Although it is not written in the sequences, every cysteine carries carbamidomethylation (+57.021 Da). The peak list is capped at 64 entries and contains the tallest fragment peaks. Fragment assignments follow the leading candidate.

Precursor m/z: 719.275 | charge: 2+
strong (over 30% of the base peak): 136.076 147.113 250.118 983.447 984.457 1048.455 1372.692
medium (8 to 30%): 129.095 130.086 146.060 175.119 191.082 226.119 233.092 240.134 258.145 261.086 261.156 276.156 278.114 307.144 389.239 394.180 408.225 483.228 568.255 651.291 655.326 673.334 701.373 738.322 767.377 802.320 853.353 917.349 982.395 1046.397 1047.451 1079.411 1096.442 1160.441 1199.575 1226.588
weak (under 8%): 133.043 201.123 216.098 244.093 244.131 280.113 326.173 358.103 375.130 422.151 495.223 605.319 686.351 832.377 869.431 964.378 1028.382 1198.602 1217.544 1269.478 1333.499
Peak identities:
147.113: y1
261.156: y2
408.225: y3
568.255: y4
802.320: y6
917.349: y7
1046.397: y8
1160.441: y9
278.114: b2
130.086: y1-NH3
244.131: y2-NH3
651.291: y5-CH4SO
738.322: y6-CH4SO
853.353: y7-CH4SO
982.395: y8-CH4SO
1028.382: y8-H2O
1096.442: y9-CH4SO
261.086: b2-NH3
375.130: b3-NH3
250.118: a2
422.151: CFN internal
133.043: immonium C(cam)
136.076: immonium Y
Putative IDs:
#1 NYNEDSM[Oxidation]CFNK (99%)
Chemical formula: C58H84N16O23S2
Calculated monoisotopic mass: 1436.5337 Da
Share of listed intensity explained: 42%
Cleavages seen: 8 of 10
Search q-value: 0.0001
Protein: Uncharacterized protein (g.16850, A0A1B6FCE2)
Location: 300-310

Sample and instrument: Sample details: organism: Cuerna striata; material: spermatostyles (pooled from several males); extract: SDS-PAGE gel slice, in-gel tryptic digest; fraction: gel slice 4. Protease for the digest: trypsin. Recorded on Orbitrap Fusion Lumos.